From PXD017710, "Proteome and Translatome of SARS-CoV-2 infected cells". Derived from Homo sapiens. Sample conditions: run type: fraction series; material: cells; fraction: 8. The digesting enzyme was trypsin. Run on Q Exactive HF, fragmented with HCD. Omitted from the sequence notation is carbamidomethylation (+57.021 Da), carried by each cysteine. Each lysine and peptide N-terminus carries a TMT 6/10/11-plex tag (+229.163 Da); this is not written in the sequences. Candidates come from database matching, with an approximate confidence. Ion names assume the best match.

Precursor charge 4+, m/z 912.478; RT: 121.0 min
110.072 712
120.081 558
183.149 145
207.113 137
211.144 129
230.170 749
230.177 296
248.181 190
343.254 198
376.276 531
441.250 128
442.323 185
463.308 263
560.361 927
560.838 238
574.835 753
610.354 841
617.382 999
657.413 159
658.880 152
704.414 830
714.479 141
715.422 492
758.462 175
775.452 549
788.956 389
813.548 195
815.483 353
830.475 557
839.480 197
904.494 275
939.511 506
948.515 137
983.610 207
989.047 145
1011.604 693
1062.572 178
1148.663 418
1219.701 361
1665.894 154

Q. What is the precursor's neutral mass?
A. It comes to 3645.883 Da, via (m/z − 1.00728) × 4.

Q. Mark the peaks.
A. y1 +K at 376.28 | y2 +S at 463.31 | y3 +P at 560.36 | y4 +G at 617.38 | y5 +S at 704.41 | y6 +A at 775.45 | y7 +E at 904.49 | b1 +L at 343.25 | b2 +V at 442.32 | b4 +SQ at 657.41 | b5 +T at 758.46 | b6 +G at 815.48 | b8 +PV at 1011.60 | b9 +H at 1148.66 | b9(2+) at 574.84 | b10 +A at 1219.70 | b10(2+) at 610.35 | b11(2+) +P at 658.88 | b12(2+) +I at 715.42 | b13(2+) +F at 788.96 | b14(2+) +T at 839.48 | b16(2+) +MS at 948.52 | b18(2+) +VE at 1062.57 | b14-18(2+) at 830.48 | b16-18(2+) at 939.51 | b17-18(2+) at 989.05 | a8 at 983.61 | int PI-28 at 183.15 | int PI at 211.14 | H immonium at 110.07 | F immonium at 120.08 | cleaved tag at 230.17

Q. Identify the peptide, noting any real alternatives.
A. LVSQTGPVHAPIFTMSVEVDGNSFEASGPSK - 0.99

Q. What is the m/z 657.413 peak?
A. Assignment for m/z 657.413: b4, i.e. the first 4 residues (LVSQ), charge 1+.